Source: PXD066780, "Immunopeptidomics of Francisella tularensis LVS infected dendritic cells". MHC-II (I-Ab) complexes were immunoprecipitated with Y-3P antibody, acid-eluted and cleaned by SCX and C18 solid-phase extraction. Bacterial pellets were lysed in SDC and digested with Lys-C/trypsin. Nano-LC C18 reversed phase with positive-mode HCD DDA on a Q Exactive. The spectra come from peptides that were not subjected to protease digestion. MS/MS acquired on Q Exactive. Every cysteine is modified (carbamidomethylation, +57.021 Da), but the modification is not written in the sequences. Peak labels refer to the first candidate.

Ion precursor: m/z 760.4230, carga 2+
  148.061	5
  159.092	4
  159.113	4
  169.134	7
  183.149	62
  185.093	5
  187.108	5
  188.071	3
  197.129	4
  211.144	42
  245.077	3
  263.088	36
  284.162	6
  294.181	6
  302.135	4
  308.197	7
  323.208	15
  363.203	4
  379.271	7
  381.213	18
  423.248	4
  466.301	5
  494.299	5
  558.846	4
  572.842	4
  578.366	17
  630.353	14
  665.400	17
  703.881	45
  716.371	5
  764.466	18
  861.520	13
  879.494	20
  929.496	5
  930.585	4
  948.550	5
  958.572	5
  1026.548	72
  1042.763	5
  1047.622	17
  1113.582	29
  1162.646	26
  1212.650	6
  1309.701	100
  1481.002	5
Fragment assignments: 148.061: y1; 159.113: internal VS-CO; 169.134: internal PV-CO; 183.149: a2; 185.093: internal SP; 187.108: internal VS; 197.129: internal PV; 211.144: b2; 245.077: y2-H2O; 263.088: y2; 284.162: internal PVS; 294.181: internal PPV; 302.135: internal SVD; 308.197: b3; 323.208: internal PPK; 381.213: internal PPVS; 466.301: a5; 494.299: b5; 578.366: internal PPKAAL; 703.881: y14²⁺; 929.496: y9; 958.572: b10; 1026.548: y10; 1113.582: y11; 1212.650: y12; 1309.701: y13
Peptide: LPPVSPPKAALSVDE (confident, 99%)
Formula: C69H114N16O22 | Precursor error: +1.4 ppm | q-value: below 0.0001 | From protein: Eukaryotic translation initiation factor 4 gamma 1 (Eif4g1, Q6NZJ6) | Residues: 1227-1241 | Protein's organism: Mus musculus | Neutral mass: 1518.831 Da